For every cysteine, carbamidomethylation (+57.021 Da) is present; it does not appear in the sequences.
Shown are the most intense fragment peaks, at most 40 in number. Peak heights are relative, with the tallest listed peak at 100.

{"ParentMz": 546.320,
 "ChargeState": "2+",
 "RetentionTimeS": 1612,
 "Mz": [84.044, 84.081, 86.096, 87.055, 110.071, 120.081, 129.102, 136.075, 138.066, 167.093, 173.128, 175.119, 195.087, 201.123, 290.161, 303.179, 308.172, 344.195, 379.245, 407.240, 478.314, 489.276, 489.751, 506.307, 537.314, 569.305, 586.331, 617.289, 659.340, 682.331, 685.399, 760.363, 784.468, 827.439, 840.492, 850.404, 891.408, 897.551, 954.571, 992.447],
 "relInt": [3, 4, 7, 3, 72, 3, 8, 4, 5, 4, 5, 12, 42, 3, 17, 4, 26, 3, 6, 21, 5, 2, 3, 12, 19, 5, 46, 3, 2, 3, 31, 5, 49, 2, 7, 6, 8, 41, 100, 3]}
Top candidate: HGLVVPQSVR [confident, 99%]
Backbone bonds with an ion: 7 of 9
Protein match: Rhoptry kinase family protein ROP25 (ROP25, S8GEC6)
Location: 892-901
Precursor neutral mass: 1090.625 Da
Peak annotations:
mz,ion
84.044,Q-NH3 immonium
86.096,L/I immonium
110.071,H immonium
167.093,a2
175.119,y1
195.087,b2
290.161,b3-H2O
308.172,b3
344.195,y3-NH3
379.245,a4
407.240,b4
478.314,a5
489.276,y4
506.307,b5
537.314,p-H2O++
569.305,y5-NH3
586.331,y5
685.399,y6
784.468,y7
897.551,y8
954.571,y9

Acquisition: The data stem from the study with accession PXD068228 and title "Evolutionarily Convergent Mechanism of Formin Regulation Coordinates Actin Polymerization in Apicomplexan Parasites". The sample was sourced from Toxoplasma gondii ME49. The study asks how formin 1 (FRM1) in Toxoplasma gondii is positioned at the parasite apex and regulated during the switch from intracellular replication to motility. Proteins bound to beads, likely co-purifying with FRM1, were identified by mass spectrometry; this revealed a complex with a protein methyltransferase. Sample conditions: strain: ME49; extract: in-gel tryptic digest. enzyme=trypsin. Measured on Orbitrap Eclipse.